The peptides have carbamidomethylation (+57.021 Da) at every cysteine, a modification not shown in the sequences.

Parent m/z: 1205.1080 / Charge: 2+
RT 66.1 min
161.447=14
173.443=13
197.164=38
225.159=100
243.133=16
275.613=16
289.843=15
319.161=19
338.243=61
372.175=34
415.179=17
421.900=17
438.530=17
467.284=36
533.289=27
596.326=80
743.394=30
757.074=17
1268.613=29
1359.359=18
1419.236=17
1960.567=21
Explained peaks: y3 +DGK (319.16), y5 +LT (533.29), y11 (1268.61), b2 +[+26.0157]-VV (225.16), b3 +I (338.24), b4 +E (467.28), b5 +E (596.33), b6 +F (743.39), a2 (197.16), int. IE (243.13), int. IEE (372.18), int. DGIE (415.18)
Potential peptides: {"[+26.0157]-VVIEEFLDGIELSCFVLTDGK": "tentative"}
Neutral mass: 2408.201 Da

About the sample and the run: The sample originates from Flavobacterium johnsoniae UW101. Cleavage enzyme: trypsin. Acquisition instrument: Orbitrap Fusion Lumos.